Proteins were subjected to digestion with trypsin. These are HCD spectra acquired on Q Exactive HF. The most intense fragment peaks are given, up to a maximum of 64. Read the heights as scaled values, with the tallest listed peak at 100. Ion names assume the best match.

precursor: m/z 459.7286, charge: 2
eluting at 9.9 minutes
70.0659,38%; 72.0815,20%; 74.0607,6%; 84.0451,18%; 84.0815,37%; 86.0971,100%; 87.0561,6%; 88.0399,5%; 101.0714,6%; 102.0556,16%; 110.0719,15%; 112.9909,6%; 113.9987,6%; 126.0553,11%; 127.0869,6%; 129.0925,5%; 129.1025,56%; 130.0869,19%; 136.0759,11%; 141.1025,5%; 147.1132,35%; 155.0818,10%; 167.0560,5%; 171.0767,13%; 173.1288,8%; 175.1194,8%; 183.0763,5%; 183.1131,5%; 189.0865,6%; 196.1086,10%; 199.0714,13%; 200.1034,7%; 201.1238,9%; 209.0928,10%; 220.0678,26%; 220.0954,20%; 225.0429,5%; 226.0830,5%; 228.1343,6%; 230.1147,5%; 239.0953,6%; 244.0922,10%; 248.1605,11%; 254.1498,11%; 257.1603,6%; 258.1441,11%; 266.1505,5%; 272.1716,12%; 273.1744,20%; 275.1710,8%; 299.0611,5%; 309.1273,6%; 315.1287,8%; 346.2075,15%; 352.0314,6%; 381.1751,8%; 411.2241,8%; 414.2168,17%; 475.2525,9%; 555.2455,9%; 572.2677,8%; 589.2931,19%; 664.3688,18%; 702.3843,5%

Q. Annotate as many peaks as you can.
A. 86.0971 = immonium L/I, 129.1025 = y1-H2O, 84.0815 = immonium K-NH3, 147.1132 = y1, 130.0869 = y1-NH3, 589.2931 = y5, 84.0451 = immonium E-H2O, 102.0556 = a1, 346.2075 = y3, 199.0714 = b2-H2O, 258.1441 = y2-NH3, 555.2455 = b5-H2O, 475.2525 = y4, 572.2677 = y5-NH3, 275.1710 = y2, 315.1287 = internal-NEA, 101.0714 = immonium Q, 87.0561 = immonium N, 189.0865 = a2, 257.1603 = y2-H2O, 702.3843 = y6

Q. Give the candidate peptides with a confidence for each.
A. ESLNEAQK 0.99

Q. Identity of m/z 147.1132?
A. The signal at m/z 147.1132 corresponds to y1, namely the last residue (K), charge 1+.